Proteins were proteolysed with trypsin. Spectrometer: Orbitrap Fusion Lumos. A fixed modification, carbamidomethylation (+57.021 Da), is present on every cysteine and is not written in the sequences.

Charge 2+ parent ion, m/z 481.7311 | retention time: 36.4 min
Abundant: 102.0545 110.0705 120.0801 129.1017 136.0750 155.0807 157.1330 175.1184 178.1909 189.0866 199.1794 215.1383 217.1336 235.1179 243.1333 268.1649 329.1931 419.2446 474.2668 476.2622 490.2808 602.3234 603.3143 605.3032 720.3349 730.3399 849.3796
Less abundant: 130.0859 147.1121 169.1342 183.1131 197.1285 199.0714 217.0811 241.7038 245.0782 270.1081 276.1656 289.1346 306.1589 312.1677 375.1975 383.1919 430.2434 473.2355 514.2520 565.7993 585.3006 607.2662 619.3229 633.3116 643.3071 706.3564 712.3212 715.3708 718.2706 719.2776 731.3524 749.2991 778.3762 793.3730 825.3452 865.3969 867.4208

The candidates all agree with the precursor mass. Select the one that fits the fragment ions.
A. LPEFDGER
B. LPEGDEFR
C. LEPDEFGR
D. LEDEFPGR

Answer: D
The b and y ions that match come to 2 for A, 2 for B, 4 for C and 7 for D.

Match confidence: 99%
Assignments:
- y(1), 175.1184
- y(3), 329.1931
- y(4), 476.2622
- y(5), 605.3032
- y(6), 720.3349
- y(7), 849.3796
- b(2), 243.1333
- y(3)-NH3, 312.1677
- a(2), 215.1383
- E immonium, 102.0545
- F immonium, 120.0801
Likely co-fragmented peptide: SEPHSLSSEALMR (3+), giving b(2) 217.0811, y(2) 306.1589, y(3) 419.2446, y(4) 490.2808, y(5) 619.3229, y(6) 706.3564